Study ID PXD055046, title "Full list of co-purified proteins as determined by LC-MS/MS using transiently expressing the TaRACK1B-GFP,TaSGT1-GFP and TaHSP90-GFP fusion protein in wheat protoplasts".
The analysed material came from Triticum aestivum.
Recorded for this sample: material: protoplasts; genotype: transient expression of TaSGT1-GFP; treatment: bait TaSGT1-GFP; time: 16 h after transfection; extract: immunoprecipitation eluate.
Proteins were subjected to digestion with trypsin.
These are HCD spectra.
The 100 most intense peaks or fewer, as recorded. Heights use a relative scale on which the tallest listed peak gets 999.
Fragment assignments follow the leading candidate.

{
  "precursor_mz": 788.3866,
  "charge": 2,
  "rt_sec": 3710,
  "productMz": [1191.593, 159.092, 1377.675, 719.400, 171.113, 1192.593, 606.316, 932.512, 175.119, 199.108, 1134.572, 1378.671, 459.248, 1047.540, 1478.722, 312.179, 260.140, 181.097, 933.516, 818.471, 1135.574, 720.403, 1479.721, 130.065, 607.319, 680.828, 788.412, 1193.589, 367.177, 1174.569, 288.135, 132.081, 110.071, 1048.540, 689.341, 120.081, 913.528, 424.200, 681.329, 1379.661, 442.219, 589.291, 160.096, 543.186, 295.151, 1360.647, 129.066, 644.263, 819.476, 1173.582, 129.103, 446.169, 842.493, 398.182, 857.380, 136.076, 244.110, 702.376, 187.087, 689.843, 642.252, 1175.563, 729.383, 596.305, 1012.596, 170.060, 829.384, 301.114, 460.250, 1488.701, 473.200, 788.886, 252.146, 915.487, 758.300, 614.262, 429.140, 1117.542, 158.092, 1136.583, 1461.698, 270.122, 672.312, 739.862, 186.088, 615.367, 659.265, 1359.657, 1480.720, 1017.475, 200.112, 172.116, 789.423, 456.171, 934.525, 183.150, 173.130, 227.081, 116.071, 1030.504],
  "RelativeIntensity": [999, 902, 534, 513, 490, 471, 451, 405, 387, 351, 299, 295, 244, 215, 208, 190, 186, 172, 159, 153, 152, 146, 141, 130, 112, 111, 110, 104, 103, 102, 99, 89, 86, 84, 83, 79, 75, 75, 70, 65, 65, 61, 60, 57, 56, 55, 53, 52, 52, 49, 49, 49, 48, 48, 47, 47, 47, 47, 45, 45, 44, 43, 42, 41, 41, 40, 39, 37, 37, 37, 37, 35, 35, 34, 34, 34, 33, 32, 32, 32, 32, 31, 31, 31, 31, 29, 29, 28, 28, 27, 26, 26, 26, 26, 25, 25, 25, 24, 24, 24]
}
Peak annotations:
1191.593 y10
159.092 Imm-W
1377.675 y11
719.400 y5
171.113 a2
1192.593 y10 isotope
606.316 y4
932.512 y7
175.119 y1
199.108 b2
1134.572 y9
1378.671 y11 isotope
459.248 y3
1047.540 y8
1478.722 y12
312.179 y2
260.140 int(TW-CO)
181.097 b2-H2O
933.516 y7 isotope
818.471 y6
1135.574 y9 isotope
720.403 y5 isotope
1479.721 y12 isotope
607.319 y4 isotope
680.828 y11-NH3²⁺
1193.589 y10 2nd isotope
367.177 b3-H2O
1174.569 y10-NH3
288.135 int(TW)
110.071 Imm-H
1048.540 y8 isotope
689.341 y11²⁺
120.081 Imm-F
424.200 b4-H2O
681.329 y11-NH3²⁺ isotope
442.219 y3-NH3
589.291 y4-NH3
160.096 Imm-W isotope
295.151 y2-NH3
1360.647 y11-NH3
644.263 b6
819.476 y6 isotope
1173.582 y10-H2O
446.169 int(WGSD)
857.380 b8
244.110 int(WG)
702.376 y5-NH3
689.843 y11²⁺ isotope
1175.563 y10-NH3 isotope
596.305 y10²⁺
829.384 a8
460.250 y3 isotope
915.487 y7-NH3
1117.542 b10
158.092 y1-NH3
1136.583 y9 2nd isotope
1461.698 y12-NH3
270.122 int(TW-H2O)
739.862 y12²⁺
1359.657 y11-H2O
1480.720 y12 2nd isotope
200.112 b2 isotope
172.116 a2 isotope
934.525 y7 2nd isotope
1030.504 y8-NH3
ID: PTWGSDNVIFFHR (99%)
Modifications: none
Error: -2.8 ppm
Matched intensity: 87%
Residues the ladder does not order: none